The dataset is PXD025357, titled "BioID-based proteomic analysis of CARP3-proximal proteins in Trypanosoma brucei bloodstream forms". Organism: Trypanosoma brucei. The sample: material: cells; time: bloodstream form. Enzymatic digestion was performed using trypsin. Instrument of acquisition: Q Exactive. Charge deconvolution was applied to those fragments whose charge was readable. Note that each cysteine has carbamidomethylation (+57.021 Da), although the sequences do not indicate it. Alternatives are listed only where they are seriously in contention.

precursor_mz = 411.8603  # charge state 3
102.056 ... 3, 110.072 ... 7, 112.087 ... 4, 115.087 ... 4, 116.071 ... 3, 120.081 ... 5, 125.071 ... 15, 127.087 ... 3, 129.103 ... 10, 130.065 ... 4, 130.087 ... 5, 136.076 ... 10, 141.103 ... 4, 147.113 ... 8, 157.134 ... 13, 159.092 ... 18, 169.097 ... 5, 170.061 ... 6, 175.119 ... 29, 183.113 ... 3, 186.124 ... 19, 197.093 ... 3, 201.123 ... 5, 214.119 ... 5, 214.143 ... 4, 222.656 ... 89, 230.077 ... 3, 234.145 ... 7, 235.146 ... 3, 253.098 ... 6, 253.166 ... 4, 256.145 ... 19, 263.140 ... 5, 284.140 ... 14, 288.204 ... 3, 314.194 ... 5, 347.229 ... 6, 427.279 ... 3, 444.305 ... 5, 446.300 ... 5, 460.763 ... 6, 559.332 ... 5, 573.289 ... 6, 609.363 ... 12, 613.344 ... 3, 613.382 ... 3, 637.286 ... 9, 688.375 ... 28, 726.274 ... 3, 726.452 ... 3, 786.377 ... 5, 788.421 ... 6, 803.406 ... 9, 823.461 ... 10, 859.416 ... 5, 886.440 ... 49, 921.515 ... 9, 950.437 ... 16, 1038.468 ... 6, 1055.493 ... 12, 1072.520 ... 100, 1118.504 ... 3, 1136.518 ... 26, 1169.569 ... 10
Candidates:
- PWM(+15.99)DEDIRR: firm, 99%
Calculated mass: 1232.5608 Da | Mass error: -1.4 ppm | Bond coverage: 7 of 8 | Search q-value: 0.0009 | Species: Trypanosoma brucei
Annotated peaks:
175.12: y1
444.31: y3
222.66: y3^2
559.33: y4
688.38: y5
803.41: y6
950.44: y7
1136.52: y8
284.14: b2
314.19: y2-17
427.28: y3-17
214.14: y3-17^2
786.38: y6-17
886.44: y7-64
1072.52: y8-64
1118.50: y8-18
726.27: b6-64
256.15: a2
102.06: imm. E
112.09: imm. R-17
159.09: imm. W